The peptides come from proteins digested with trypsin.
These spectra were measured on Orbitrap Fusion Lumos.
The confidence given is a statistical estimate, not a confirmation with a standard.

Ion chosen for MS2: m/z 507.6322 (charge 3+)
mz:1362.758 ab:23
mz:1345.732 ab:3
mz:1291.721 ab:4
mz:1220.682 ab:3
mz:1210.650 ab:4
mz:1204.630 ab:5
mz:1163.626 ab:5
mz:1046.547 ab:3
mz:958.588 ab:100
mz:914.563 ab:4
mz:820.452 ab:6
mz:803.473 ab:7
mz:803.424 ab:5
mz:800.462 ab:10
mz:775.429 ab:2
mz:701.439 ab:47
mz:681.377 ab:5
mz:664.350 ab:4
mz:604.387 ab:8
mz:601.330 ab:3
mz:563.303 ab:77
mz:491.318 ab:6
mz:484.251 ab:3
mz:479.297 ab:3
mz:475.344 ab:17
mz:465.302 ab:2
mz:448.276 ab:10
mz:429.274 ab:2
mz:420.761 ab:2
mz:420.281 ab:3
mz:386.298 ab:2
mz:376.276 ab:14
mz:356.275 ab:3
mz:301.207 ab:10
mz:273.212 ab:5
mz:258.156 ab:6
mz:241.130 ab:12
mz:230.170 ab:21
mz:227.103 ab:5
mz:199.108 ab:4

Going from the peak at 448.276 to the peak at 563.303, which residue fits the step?
The distance between the peaks is 115.027, which fits the residue mass of aspartate (D), 115.027.

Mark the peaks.
376.276,y1 +K[+229.1629]
475.344,y2 +V
604.387,y3 +E
701.439,y4 +P
429.274,y5++ +R
958.588,y6 +T
1220.682,y8 +FD
301.207,b1 +[+229.1629]-A
448.276,b2 +F
563.303,b3 +D
664.350,b4 +T
820.452,b5 +R
1046.547,b7 +PE
420.761,y5-NH3++
803.424,b5-NH3
273.212,a1
420.281,a2
199.108,internal PE-CO
227.103,internal PE
258.156,internal TR
484.251,internal TRPE
230.170,tag ion

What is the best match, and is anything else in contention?
[+229.1629]-AFDTRPEVK[+229.1629] (0.99)

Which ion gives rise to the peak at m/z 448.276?
The ion b2 gives the peak at m/z 448.276; it corresponds to the first 2 residues (AF), charge 1+.

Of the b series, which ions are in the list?
b1, b2, b3, b4, b5 and b7.

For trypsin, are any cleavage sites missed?
No missed cleavages.